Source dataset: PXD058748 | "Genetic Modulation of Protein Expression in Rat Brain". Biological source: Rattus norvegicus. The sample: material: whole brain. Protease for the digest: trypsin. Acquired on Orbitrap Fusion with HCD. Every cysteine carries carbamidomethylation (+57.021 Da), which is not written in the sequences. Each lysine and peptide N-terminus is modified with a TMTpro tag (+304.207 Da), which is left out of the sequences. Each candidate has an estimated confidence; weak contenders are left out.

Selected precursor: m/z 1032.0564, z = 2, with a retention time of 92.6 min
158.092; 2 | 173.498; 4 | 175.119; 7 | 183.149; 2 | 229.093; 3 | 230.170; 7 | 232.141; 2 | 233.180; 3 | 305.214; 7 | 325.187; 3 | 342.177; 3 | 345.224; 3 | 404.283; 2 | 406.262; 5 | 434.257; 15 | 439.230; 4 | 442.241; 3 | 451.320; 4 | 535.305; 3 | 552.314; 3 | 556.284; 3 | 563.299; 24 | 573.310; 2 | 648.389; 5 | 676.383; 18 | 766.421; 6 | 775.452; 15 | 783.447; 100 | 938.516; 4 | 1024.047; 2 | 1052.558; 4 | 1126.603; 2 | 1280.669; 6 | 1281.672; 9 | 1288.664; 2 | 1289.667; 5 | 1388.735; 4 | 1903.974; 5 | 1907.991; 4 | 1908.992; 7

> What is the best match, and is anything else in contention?
- EEIVYNLDPLNNLGR (99%)

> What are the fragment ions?
158.092 = y1-NH3+; 175.119 = y1+; 229.093 = int(NN); 232.141 = y2+; 305.214 = tag ion; 325.187 = int(PLN); 342.177 = int(LNN); 345.224 = y3+; 406.262 = a1+; 434.257 = b1+; 439.230 = int(PLNN); 442.241 = y4-NH3+; 535.305 = a2+; 552.314 = int(PLNNL); 556.284 = y5-NH3+; 563.299 = b2+; 573.310 = y5+; 648.389 = a3+; 676.383 = b3+; 766.421 = y7-NH3+; 775.452 = b4+; 783.447 = y7+; 938.516 = b5+; 1052.558 = b6+; 1280.669 = b8+; 1281.672 = b8+ iso1; 1288.664 = y11+